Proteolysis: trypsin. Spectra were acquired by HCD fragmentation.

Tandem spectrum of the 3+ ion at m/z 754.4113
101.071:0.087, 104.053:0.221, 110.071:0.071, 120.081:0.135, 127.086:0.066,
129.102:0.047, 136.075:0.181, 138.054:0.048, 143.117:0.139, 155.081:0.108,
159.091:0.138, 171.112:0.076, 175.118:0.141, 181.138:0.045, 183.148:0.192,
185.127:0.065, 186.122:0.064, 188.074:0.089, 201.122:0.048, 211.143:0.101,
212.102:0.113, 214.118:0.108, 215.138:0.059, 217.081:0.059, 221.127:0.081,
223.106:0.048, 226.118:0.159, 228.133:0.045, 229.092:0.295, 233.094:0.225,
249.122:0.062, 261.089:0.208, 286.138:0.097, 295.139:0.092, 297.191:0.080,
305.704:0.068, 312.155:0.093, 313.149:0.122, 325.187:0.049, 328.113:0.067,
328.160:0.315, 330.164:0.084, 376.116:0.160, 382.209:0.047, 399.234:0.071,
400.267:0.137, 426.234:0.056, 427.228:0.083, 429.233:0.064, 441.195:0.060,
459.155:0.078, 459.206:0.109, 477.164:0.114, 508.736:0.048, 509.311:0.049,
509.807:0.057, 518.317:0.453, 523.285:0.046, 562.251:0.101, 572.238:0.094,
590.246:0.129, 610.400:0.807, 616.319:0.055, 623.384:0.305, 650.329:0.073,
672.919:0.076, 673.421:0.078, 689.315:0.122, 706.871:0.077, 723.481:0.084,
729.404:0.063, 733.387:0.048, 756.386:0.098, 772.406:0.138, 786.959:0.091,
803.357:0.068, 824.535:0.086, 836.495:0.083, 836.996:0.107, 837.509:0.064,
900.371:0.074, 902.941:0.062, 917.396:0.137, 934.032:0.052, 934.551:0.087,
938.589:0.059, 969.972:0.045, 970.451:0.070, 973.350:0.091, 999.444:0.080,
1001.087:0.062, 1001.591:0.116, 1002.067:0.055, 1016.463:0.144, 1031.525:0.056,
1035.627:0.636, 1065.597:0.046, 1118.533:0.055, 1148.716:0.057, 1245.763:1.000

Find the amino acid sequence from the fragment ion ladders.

The precursor at m/z 754.4113, charge 3+, has a neutral mass of 2260.212 Da.

y series, read from the C-terminus, beginning at water plus a proton (19.018):
y1 175.118: +156.100 = R
y3 400.267: +225.149 = possibly K + P
y5 610.400: +210.133 = possibly L/I + P
y6 723.481: +113.081 = L/I
y7 824.535: +101.054 = T
y9 1035.627: +211.092 = possibly N + P
y10 1148.716: +113.089 = L/I
y11 1245.763: +97.047 = P
From the final y ion to the whole peptide (MH+): 1015.46 = a gap, not read here

b-ion series, N-terminus onward, starting at 1.007 (a proton):
b2 261.089: +260.082 = possibly E + M
b3 376.116: +115.027 = D
b4 477.164: +101.048 = T
b5 590.246: +113.082 = L/I
b6 689.315: +99.069 = V
b7 803.357: +114.042 = N
b8 917.396: +114.039 = N
b9 1016.463: +99.067 = V

Sequence with mass gaps: [260.082]DTLVNNVPL[211.092]TL[210.133][225.149]R. Any L could be I.

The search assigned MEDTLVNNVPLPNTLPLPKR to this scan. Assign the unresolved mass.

ME weighs 260.083, for the gap of 260.082.
PN weighs 211.096, for the gap of 211.092.
PL weighs 210.137, for the gap of 210.133.
PK weighs 225.148, for the gap of 225.149.
Calculated mass 2260.225 Da; observed 2260.212 Da.

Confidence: 0.99
Fragment annotation: 1245.763 y11; 610.400 y5; 1035.627 y9; 518.317 y9(2+); 328.160 internal VNN; 623.384 y11(2+); 229.092 internal NN; 233.094 a2; 104.053 M immonium; 261.089 b2; 183.148 internal PL-CO; 376.116 b3; 1016.463 b9; 175.118 y1; 917.396 b8; 400.267 y3; 590.246 b5; 689.315 b6; 313.149 internal PNT; 477.164 b4; 212.102 internal PN; 459.206 internal EDTL; 214.118 internal VN; 836.996 y15(2+)+i; 562.251 a5; 211.143 internal PL; 572.238 b5-H2O; 312.155 internal DTL-H2O; 295.139 internal PNT-H2O; 786.959 y14(2+); 934.551 y17-H2O(2+); 824.535 y7; 723.481 y6; 330.164 internal DTL; 427.228 internal VNNV; 836.495 y15(2+); 999.444 b9-NH3; 297.191 y5-NH3(2+); 459.155 b4-H2O; 673.421 y12(2+)+i; 672.919 y12(2+); 900.371 b8-NH3; 305.704 y5(2+); 803.357 b7; 429.233 internal DTLV; 186.122 internal VN-CO; 217.081 internal DT; 215.138 internal TL; 509.807 y9-NH3(2+); 1148.716 y10; 426.234 internal LPNT; 325.187 internal LPN; 509.311 y9-H2O(2+); 523.285 internal PLPNT; 1065.597 y19(2+)